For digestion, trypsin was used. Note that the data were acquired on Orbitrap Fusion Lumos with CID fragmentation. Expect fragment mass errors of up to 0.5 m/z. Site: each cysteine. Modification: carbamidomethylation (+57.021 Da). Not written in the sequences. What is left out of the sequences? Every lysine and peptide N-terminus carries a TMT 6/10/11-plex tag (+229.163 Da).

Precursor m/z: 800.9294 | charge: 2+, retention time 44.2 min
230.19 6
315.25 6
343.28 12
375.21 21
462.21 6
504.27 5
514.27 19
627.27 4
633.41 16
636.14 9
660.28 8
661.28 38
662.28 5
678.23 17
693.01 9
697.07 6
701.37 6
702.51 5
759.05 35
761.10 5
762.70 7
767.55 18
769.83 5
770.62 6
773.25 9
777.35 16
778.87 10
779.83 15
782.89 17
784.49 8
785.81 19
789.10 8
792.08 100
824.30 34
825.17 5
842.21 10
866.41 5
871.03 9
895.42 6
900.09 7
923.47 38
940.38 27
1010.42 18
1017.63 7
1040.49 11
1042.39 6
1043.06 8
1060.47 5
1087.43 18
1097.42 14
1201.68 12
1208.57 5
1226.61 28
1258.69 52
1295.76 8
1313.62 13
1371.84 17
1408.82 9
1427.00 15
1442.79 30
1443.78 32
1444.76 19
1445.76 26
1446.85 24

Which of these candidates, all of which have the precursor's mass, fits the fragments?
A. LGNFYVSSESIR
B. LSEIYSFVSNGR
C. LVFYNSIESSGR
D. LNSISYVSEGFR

Which one? A, LGNFYVSSESIR. Count of matched b and y ions: 18 for A, 4 for B, 4 for C and 3 for D.

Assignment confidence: 99%
Fragment assignments:
a1 315.25
b1 343.28
y3 375.21
y4 504.27
b3 514.27
a4 633.41
y6-H2O 660.28
b4 661.28
b4 isotope 662.28
y6 678.23
y7 777.35
precursor-H2O^2 792.08
b5 824.30
b5 isotope 825.17
a6 895.42
b6 923.47
y8 940.38
b7 1010.42
y9 1087.43
b8 1097.42
y10 1201.68
b9-H2O 1208.57
b9 1226.61
y11 1258.69
b10 1313.62